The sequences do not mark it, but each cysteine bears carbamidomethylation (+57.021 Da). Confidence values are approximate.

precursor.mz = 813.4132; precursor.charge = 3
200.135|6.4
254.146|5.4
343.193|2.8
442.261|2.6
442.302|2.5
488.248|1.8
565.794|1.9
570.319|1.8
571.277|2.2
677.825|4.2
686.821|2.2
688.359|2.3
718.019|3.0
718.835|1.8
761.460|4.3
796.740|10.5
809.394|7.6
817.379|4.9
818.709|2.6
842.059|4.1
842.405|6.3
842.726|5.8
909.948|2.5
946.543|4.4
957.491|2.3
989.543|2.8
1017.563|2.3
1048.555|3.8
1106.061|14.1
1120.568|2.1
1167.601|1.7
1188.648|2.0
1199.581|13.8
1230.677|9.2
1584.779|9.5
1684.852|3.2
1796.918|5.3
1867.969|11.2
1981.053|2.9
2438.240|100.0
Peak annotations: [(1199.581, "y10"), (1584.779, "y15"), (1796.918, "y17 +LV"), (1867.969, "y18 +A"), (1981.053, "y19 +I"), (1048.555, "y20++ +D"), (1106.061, "y21++ +D"), (571.277, "b5"), (2438.240, "precursor")]
Peptide call: NIDDIALVGGGTIPDEDKPELEK [90%]
Modifications: none
Monoisotopic mass: 2437.2224 Da
Bond coverage: 7 of 22
Source protein: Isobutyryl-CoA mutase subunit B (CPM_0921, A0A1N5UFU0)
Organism: Cuniculiplasma divulgatum
Order not shown by the fragments: N1-I2, L7-V8, G9-I13, P14-K23

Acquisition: The sample comes from Cuniculiplasma divulgatum. The study asks how the acidophilic archaeon Cuniculiplasma divulgatum responds to a short cold shock. Triplicate exponential cultures grown at 37 °C were split; one half was placed at 0 °C for 3 h while the other half stayed at 37 °C, and intracellular proteomes were compared by label-free quantification. Sample conditions: strain: S5 (JCM 30642T); material: cells; medium: modified DSMZ medium 88. The enzyme used for digestion was trypsin.